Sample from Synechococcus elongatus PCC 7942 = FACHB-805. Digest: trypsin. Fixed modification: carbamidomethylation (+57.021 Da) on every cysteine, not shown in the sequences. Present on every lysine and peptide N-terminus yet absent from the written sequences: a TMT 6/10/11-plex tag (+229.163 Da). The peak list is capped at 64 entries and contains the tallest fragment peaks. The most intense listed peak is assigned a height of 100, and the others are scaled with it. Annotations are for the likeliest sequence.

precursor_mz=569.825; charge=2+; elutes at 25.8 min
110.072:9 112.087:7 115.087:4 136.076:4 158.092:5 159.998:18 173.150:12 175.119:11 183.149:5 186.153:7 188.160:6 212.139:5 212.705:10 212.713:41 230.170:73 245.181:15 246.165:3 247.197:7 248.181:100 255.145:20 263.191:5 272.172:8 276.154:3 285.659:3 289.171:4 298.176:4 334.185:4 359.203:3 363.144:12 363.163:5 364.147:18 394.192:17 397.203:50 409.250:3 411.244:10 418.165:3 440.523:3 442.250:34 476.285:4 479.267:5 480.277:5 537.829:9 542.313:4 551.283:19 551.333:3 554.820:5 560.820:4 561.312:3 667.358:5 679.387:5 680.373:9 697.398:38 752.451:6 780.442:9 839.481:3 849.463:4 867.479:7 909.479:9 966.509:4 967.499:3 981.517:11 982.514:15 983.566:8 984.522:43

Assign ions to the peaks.
230.170 (tag ion), 697.398 (y(6)), 442.250 (b(2)), 255.145 (y(2)-NH3), 175.119 (y(1)), 680.373 (y(6)-NH3), 780.442 (b(5)), 272.172 (y(2)), 112.087 (imm(R-NH3)), 867.479 (b(6)), 752.451 (a(5)), 158.092 (y(1)-NH3), 679.387 (y(6)-H2O), 667.358 (b(4)), 542.313 (a(3)), 560.820 (parent-H2O 2+), 298.176 (int. PIS), 849.463 (b(6)-H2O), 551.333 (y(5)-H2O), 839.481 (a(6)), 561.312 (parent-NH3 2+), 359.203 (y(3))

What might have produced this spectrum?
PDQPISPR
Confidence: very high, 99%